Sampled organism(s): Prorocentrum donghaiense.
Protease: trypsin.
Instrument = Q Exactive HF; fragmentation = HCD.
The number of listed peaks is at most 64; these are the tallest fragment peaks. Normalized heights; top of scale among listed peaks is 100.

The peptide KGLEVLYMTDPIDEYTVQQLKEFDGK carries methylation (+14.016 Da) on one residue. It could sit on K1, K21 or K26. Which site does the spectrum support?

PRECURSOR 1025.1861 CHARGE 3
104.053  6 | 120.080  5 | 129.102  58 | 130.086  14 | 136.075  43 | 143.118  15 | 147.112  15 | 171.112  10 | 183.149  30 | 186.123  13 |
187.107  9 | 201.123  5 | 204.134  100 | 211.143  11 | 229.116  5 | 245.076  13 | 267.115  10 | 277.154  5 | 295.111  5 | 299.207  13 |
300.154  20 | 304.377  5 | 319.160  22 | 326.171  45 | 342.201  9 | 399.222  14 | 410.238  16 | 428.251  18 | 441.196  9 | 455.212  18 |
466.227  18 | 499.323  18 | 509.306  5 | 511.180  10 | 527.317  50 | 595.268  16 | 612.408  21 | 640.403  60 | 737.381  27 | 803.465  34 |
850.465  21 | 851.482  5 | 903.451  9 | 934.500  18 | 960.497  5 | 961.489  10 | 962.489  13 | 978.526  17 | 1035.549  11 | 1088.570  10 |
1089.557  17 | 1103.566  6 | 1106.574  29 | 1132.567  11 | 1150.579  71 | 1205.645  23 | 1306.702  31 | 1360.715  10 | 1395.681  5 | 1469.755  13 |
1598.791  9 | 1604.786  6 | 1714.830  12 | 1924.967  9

Ion evidence (y2 at 204.134, y3 at 319.160 and y4 at 466.227) fits K21, not K26. Looking at b5 at 527.317, b6 at 640.403 and b10 at 1150.579, the match is with K21, not with K1. Localized to K21: KGLEVLYMTDPIDEYTVQQLK[+14.0157]EFDGK.

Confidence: 0.85
Fragment ions: 147.112 (y1); 204.134 (y2); 319.160 (y3); 466.227 (y4); 595.268 (y5); 737.381 (y6); 850.465 (y7); 978.526 (y8); 1106.574 (y9); 1205.645 (y10); 1306.702 (y11); 1469.755 (y12); 1598.791 (y13); 962.489 (y16^2); 186.123 (b2); 299.207 (b3); 428.251 (b4); 527.317 (b5); 640.403 (b6); 803.465 (b7); 934.500 (b8); 1035.549 (b9); 1150.579 (b10); 1360.715 (b12); 1604.786 (b14); 129.102 (y1-H2O); 130.086 (y1-NH3); 187.107 (y2-NH3); 961.489 (y8-NH3); 1088.570 (y9-H2O); 1089.557 (y9-NH3); 410.238 (b4-H2O); 509.306 (b5-H2O); 1132.567 (b10-H2O); 499.323 (a5); 612.408 (a6); 143.118 (GL-CO internal); 171.112 (GL internal); 183.149 (PI-CO internal); 201.123 (TV internal); 211.143 (PI internal); 229.116 (EV internal); 245.076 (DE internal); 267.115 (YM-CO internal); 277.154 (LY internal); 295.111 (YM internal); 300.154 (GLE internal); 326.171 (DPI internal); 342.201 (LEV internal); 399.222 (GLEV internal); 441.196 (DPID internal); 455.212 (PIDE internal); 104.053 (M immonium); 120.080 (F immonium); 136.075 (Y immonium)